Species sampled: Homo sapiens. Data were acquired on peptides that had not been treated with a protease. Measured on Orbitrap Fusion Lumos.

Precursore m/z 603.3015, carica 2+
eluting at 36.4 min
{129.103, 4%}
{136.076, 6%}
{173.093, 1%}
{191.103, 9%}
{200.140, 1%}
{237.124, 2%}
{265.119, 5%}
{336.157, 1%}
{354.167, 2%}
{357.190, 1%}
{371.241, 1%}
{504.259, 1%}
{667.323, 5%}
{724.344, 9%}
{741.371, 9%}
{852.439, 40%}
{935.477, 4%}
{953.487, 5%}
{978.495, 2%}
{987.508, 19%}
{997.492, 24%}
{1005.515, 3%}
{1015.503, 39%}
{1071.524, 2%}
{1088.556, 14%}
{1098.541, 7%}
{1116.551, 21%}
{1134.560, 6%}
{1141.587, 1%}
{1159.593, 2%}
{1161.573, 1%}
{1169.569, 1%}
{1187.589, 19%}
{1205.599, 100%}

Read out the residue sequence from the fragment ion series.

The neutral mass is 1204.588 Da for the 2+ precursor at m/z 603.3015.

The y series is read from the C-terminus and starts from water plus a proton (19.018):
y2 191.103: +172.085 = a mass that would fit A + T
y3 354.167: +163.064 = Y
y? 1005.515: +651.348 = residues left unassigned
y? 1134.560: +129.045 = E
Beyond the last y ion, up to the whole peptide (MH+): 71.04 = A

We read the b series from the N-terminus, starting from a proton (1.007):
b? 357.190: +356.183 = residues left unassigned
b? 504.259: +147.069 = F
b? 667.323: +163.064 = Y
b? 724.344: +57.021 = G
b? 852.439: +128.095 = K
b? 1015.503: +163.064 = Y
b? 1116.551: +101.048 = T
Remaining mass between the last b ion and MH+ - H2O: 71.03 = A

The complement of y 1005.515 lies 156.10 from b 357.190: R

With a calculated mass of 1204.588 Da, AERFYGKYTA is the matched peptide.

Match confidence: 0.99
Peaks accounted for:
mz,ion
136.076,imm Y
173.093,a2
191.103,y2
237.124,internal YT-28
265.119,internal YT
336.157,y3-18
354.167,y3
357.190,b3
504.259,b4
667.323,b5
724.344,b6
852.439,b7
987.508,y8-18
997.492,b8-18
1005.515,y8
1015.503,b8
1088.556,a9
1098.541,b9-18
1116.551,b9
1134.560,y9
1205.599,parent